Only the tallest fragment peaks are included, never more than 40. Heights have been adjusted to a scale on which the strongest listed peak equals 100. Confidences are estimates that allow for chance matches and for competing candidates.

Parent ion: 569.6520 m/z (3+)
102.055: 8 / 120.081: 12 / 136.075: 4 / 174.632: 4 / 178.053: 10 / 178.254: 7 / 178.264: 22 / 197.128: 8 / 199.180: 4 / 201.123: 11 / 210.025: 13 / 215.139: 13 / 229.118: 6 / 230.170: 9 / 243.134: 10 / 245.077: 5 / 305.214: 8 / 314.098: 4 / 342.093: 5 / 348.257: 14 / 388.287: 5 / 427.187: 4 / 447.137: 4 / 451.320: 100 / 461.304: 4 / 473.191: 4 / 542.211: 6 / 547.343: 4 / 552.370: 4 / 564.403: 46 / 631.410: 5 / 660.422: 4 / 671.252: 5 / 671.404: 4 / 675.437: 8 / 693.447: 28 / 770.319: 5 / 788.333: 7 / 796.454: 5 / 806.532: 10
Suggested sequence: VEDDESLLLELK[TMTpro] (almost certain, 99%)
Mods: a TMTpro tag on K12
Molecular formula: C69[13C]7H128N14[15N]2O27
Theoretical neutral mass: 1705.9310 Da
Taxon: Mus musculus
Marked peaks:
imm E: 102.055
a2: 201.123
LE-CO internal: 215.139
b2: 229.118
LE internal: 243.134
ED internal: 245.077
whole tag: 305.214
DDES internal: 447.137
y1: 451.320
y2: 564.403
y3-H2O: 675.437
y3: 693.447
b7-H2O: 770.319
b7: 788.333
y4: 806.532

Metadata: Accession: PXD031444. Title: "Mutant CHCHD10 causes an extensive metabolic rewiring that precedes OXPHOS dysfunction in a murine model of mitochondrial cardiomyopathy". The sample analysed here came from Mus musculus. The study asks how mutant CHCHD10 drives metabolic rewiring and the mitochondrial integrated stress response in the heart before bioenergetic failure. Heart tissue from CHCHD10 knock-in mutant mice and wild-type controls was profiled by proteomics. The sample: material: heart. The protease here was trypsin. Acquired on Orbitrap Fusion Lumos with HCD.